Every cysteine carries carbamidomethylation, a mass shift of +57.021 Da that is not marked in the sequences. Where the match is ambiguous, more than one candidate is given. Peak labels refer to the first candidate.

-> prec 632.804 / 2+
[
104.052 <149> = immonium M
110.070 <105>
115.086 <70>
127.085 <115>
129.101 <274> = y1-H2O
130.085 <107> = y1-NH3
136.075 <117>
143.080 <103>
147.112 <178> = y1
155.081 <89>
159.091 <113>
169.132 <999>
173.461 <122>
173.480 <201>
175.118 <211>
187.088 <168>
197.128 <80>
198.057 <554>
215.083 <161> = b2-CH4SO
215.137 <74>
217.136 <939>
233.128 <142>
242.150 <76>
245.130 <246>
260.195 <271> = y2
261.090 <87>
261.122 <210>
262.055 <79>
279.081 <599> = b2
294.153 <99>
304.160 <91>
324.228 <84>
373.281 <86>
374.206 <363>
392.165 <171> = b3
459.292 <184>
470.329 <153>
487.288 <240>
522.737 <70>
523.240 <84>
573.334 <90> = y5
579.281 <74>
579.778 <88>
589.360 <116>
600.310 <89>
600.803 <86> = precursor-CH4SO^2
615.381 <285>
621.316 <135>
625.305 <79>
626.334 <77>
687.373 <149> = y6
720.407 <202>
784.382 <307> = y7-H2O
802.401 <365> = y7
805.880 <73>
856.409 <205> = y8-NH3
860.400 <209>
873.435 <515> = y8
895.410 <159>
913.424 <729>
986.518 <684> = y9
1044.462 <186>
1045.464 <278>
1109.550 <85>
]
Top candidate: MM[+15.9949]LADNGQQLK, 75%; else M[+15.9949]MLADNGQQLK, 25%
These differ only in where the modification sits.
Precursor neutral mass: 1263.593 Da

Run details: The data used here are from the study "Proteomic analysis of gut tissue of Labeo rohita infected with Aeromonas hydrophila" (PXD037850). The sample was prepared from Labeo rohita. Sample details: material: intestine tissue; treatment: vehicle (PBS injection); time: 48 hours post infection. The proteins had been digested by trypsin. Instrument used: Orbitrap Fusion. Fragmentation used: HCD.